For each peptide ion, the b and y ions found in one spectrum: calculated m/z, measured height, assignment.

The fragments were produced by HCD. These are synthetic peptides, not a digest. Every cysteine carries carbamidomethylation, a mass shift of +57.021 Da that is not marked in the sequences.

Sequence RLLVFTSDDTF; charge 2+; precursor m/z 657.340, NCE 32
166.086 [76] [y1] 267.134 [27] [y2] 383.277 [16] [b3] 482.345 [53] [b4] 574.801 [10] [b10(2+)]
629.413 [46] [b5] 730.461 [28] [b6] 817.493 [16] [b7] 932.520 [36] [b8] 1047.547 [100] [b9]
1148.595 [29] [b10]

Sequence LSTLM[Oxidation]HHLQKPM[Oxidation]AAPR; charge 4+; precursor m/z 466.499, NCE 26
201.123 [8] [b2] 329.671 [8] [y6(2+)] 388.882 [3] [y10(3+)] 393.718 [2] [y7(2+)] 434.568 [3] [y11(3+)]
434.904 [2] [b11(3+)] 457.747 [8] [y8(2+)] 483.580 [7] [y12(3+)] 483.916 [5] [b12(3+)] 514.289 [6] [y9(2+)]
521.275 [9] [y13(3+)] 554.957 [62] [y14(3+)] 582.819 [9] [y10(2+)] 583.968 [100] [y15(3+)] 651.348 [6] [y11(2+)]
651.853 [5] [b11(2+)] 658.334 [6] [y6] 724.866 [3] [y12(2+)] 725.371 [3] [b12(2+)] 781.408 [1] [y13(2+)]

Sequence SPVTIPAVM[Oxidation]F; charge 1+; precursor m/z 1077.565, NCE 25
284.160 [1] [b3] 313.122 [3] [y2] 385.208 [5] [b4] 412.190 [3] [y3] 498.292 [8] [b5]
580.280 [100] [y5] 666.382 [2] [b7] 693.364 [5] [y6] 765.451 [6] [b8] 794.412 [2] [y7]
912.486 [3] [b9]

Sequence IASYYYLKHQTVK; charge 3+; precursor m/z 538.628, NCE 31
147.113 [15] [y1] 185.128 [31] [b2] 246.181 [7] [y2] 272.160 [6] [b3] 347.229 [7] [y3]
475.287 [8] [y4] 508.798 [14] [y8(2+)] 590.330 [34] [y9(2+)] 612.346 [33] [y5] 671.861 [14] [y10(2+)]
715.377 [96] [y11(2+)] 740.441 [27] [y6] 750.896 [100] [y12(2+)] 853.525 [22] [y7] 1016.589 [27] [y8]
1179.652 [13] [y9]

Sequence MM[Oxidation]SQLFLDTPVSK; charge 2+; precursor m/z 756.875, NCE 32
147.113 [8] [y1] 234.145 [41] [y2] 279.083 [68] [b2] 333.213 [5] [y3] 366.115 [16] [b3]
430.266 [100] [y4] 494.174 [16] [b4] 531.314 [56] [y5] 607.258 [10] [b5] 646.341 [32] [y6]
691.355 [2] [y12(2+)] 754.326 [4] [b6] 759.425 [39] [y7] 867.410 [2] [b7] 906.493 [65] [y8]
982.437 [1] [b8] 1019.577 [35] [y9] 1083.485 [1] [b9] 1147.636 [7] [y10] 1234.668 [46] [y11]
1381.703 [1] [y12]

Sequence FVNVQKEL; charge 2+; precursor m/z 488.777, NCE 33
132.102 [39] [y1] 247.144 [58] [b2] 261.145 [4] [y2] 361.187 [39] [b3] 389.239 [92] [y3]
517.298 [45] [y4] 616.366 [23] [y5] 730.409 [100] [y6] 829.478 [19] [y7]

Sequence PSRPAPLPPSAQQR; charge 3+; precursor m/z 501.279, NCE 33
175.119 [3] [y1] 185.092 [2] [b2] 219.627 [3] [b4(2+)] 255.145 [7] [b5(2+)] 303.672 [30] [b6(2+)]
341.193 [5] [b3] 343.683 [26] [y6(2+)] 360.214 [8] [b7(2+)] 392.209 [77] [y7(2+)] 408.740 [6] [b8(2+)]
431.236 [2] [y3] 438.246 [4] [b4] 500.782 [1] [b10(2+)] 502.273 [5] [y4] 509.283 [29] [b5]
589.305 [18] [y5] 606.336 [3] [b6] 686.358 [100] [y6] 719.420 [78] [b7] 783.411 [36] [y7]

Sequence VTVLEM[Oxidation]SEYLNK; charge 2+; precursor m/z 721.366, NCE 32
147.113 [20] [y1] 201.123 [100] [b2] 261.156 [66] [y2] 300.192 [21] [b3] 374.240 [41] [y3]
413.276 [13] [b4] 450.710 [3] [y7(2+)] 515.232 [5] [y8(2+)] 537.303 [49] [y4] 542.318 [5] [b5]
571.774 [18] [y9(2+)] 621.308 [10] [y10(2+)] 666.346 [15] [y5] 671.832 [3] [y11(2+)] 689.354 [3] [b6]
753.378 [51] [y6] 900.413 [64] [y7] 905.428 [3] [b8] 1029.456 [97] [y8] 1142.540 [93] [y9]
1241.608 [36] [y10] 1342.656 [11] [y11]

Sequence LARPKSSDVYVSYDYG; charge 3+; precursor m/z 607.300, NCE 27
185.128 [53] [b2] 239.103 [40] [y2] 341.230 [8] [b3] 354.130 [3] [y3] 428.238 [3] [b8(2+)]
477.772 [6] [b9(2+)] 559.304 [22] [b10(2+)] 566.377 [1] [b5] 608.838 [29] [b11(2+)] 652.354 [19] [b12(2+)]
733.886 [4] [b13(2+)] 740.441 [10] [b7] 791.399 [100] [b14(2+)] 855.468 [4] [b8] 954.537 [5] [b9]
1117.600 [5] [b10] 1216.668 [1] [b11]